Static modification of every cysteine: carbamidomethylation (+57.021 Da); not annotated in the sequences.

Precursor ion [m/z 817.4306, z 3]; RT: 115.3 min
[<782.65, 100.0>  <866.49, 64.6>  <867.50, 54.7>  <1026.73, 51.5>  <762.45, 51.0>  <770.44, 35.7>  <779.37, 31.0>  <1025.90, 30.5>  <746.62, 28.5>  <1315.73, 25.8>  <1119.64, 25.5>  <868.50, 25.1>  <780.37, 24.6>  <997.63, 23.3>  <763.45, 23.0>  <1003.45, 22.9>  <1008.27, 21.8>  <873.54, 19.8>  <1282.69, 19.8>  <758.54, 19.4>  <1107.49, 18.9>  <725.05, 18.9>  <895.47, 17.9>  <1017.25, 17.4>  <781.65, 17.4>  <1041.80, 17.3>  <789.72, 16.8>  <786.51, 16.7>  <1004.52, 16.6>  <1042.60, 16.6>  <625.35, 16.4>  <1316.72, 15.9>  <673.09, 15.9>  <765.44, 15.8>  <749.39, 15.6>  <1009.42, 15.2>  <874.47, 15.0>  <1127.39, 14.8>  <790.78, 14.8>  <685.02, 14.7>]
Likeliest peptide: AAAWGGHEDIVLNLLQHGAEVNK[Label:13C(6)15N(2)]
Chance of being right: 90%
Lower-ranked matches: none
Matched intensity: 31%
Bond coverage: 10 of 22
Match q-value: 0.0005
Source protein: Ankyrin repeat domain-containing protein 50 (ANKRD50, Q9ULJ7)
Protein's organism: Homo sapiens
Neutral mass: 2449.270 Da
Order taken from the database: G6-D9, L12-L14, L15-Q16, G18-K23
Ion assignments:
[<782.65, 100.0> [n/a]  <866.49, 64.6> [n/a]  <867.50, 54.7> [n/a]  <1026.73, 51.5> [n/a]  <762.45, 51.0> [y7]  <770.44, 35.7> [y21^3]  <779.37, 31.0> [n/a]  <1025.90, 30.5> [y19^2]  <746.62, 28.5> [y20^3]  <1315.73, 25.8> [n/a]  <1119.64, 25.5> [n/a]  <868.50, 25.1> [n/a]  <780.37, 24.6> [n/a]  <997.63, 23.3> [y18^2]  <763.45, 23.0> [y7 iso1]  <1003.45, 22.9> [y9]  <1008.27, 21.8> [b10]  <873.54, 19.8> [n/a]  <1282.69, 19.8> [n/a]  <758.54, 19.4> [n/a]  <1107.49, 18.9> [b11]  <725.05, 18.9> [n/a]  <895.47, 17.9> [b9]  <1017.25, 17.4> [n/a]  <781.65, 17.4> [n/a]  <1041.80, 17.3> [n/a]  <789.72, 16.8> [n/a]  <786.51, 16.7> [n/a]  <1004.52, 16.6> [y9 iso1]  <1042.60, 16.6> [n/a]  <625.35, 16.4> [y6]  <1316.72, 15.9> [n/a]  <673.09, 15.9> [n/a]  <765.44, 15.8> [n/a]  <749.39, 15.6> [n/a]  <1009.42, 15.2> [b10 iso1]  <874.47, 15.0> [n/a]  <1127.39, 14.8> [n/a]  <790.78, 14.8> [n/a]  <685.02, 14.7> [n/a]]

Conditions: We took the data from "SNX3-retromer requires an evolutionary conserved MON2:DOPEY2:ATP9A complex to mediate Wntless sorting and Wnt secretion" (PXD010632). The sample derives from Homo sapiens. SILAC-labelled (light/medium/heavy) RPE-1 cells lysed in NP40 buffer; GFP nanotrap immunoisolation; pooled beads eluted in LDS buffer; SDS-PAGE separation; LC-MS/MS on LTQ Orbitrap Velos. Sample conditions: strain: RPE-1; material: cell lysate; extract: GFP nanotrap immunoprecipitation; silac channels: GFP (light), GFP-SNX3 (medium), GFP-SNX12 (heavy). Digestion of the proteins employed trypsin. Mass spectrometer LTQ Orbitrap Velos, fragmentation CID. Expect fragment mass errors of up to 0.5 m/z.